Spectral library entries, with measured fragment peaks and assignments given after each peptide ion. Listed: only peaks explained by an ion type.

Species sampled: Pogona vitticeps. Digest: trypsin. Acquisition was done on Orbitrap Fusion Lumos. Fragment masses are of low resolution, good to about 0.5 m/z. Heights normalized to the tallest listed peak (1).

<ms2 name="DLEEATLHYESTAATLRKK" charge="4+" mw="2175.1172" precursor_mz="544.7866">
<masses>201.4 358.3 358.9 431.4 552.9 601.3 644.6 650.5 703.2 716.6 759.7 787.6 810.3 845.8 888.6 910.3 975.6 1104.6 1267.7</masses>
<heights>0.49 0.02 0.04 0.02 0.04 0.28 1.00 0.40 0.26 0.14 0.10 0.08 0.13 0.20 0.02 0.06 0.04 0.04 0.03</heights>
<ann>"a2" "b3" "y6++" "y3" "y10++" "b10++" "b11++" "y17+++" "y12++" "y6" "y13++" "y7" "y14++" "y15++" "y8" "y16++" "y9" "y10" "y11"</ann>
</ms2>
Certainty: 99%

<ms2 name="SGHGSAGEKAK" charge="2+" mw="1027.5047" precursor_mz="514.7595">
<masses>218.2 264.2 282.1 339.1 346.4 398.2 426.0 441.9 442.9 506.0 532.3 603.4 683.3 690.4 747.4 811.4 864.4 882.5</masses>
<heights>0.11 0.06 0.17 0.10 0.09 0.07 0.14 0.23 1.00 0.75 0.13 0.06 0.14 0.19 0.77 0.11 0.11 0.11</heights>
<ann>"y2" "b3-H2O" "b3" "b4" "y3" "a5" "b5" "b10++" "y9++" "precursor-H2O++" "y5" "y6" "b8" "y7" "y8" "b9" "b10-H2O" "b10"</ann>
</ms2>
Certainty: 99%